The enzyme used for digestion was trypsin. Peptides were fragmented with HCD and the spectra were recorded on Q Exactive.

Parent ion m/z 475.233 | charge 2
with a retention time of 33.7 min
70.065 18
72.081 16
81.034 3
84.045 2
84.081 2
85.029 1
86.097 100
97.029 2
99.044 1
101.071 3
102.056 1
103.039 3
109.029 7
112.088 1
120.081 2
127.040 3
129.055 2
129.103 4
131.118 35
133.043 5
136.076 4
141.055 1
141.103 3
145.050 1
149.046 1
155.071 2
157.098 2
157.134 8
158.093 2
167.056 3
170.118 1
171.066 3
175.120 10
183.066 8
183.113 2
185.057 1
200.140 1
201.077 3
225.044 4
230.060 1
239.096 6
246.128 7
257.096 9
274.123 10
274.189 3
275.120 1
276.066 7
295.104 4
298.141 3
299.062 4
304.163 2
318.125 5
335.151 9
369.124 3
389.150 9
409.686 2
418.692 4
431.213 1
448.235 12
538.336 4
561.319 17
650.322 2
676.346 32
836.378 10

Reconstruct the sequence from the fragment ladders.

The uncharged mass of the precursor at m/z 475.233 (2+) is 948.451 Da.

The y series goes from the C-terminus, and its starting value is water plus a proton (19.018):
y1 175.120: +156.102 = R
y2 335.151: +160.031 = C(+57.02)
y3 448.235: +113.084 = L/I
y4 561.319: +113.084 = L/I
y5 676.346: +115.027 = D
y6 836.378: +160.032 = C(+57.02)
From the final y ion to the whole peptide (MH+): 113.08 = L/I

b ions, from the N-terminus, starting at a proton (1.007):
b2 274.123: +273.116 = a gap that could be C(+57.02) + L/I, or S + W
b3 389.150: +115.027 = D

The matched sequence, LC[Carbamidomethyl]DLLC[Carbamidomethyl]R, has a theoretical mass of 948.452 Da. The steps do not tell L from I, so the letters chosen there are not shown by the ladders.

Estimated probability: 99%
Annotated peaks: 86.097 [imm L/I], 112.088 [imm R-NH3], 133.043 [imm C(cam)], 158.093 [y1-NH3], 175.120 [y1], 246.128 [a2], 274.123 [b2], 276.066 [int. C[Carbamidomethyl]D], 318.125 [y2-NH3], 335.151 [y2], 389.150 [b3], 409.686 [y6-H2O^2], 418.692 [y6^2], 431.213 [y3-NH3], 448.235 [y3], 561.319 [y4], 676.346 [y5], 836.378 [y6]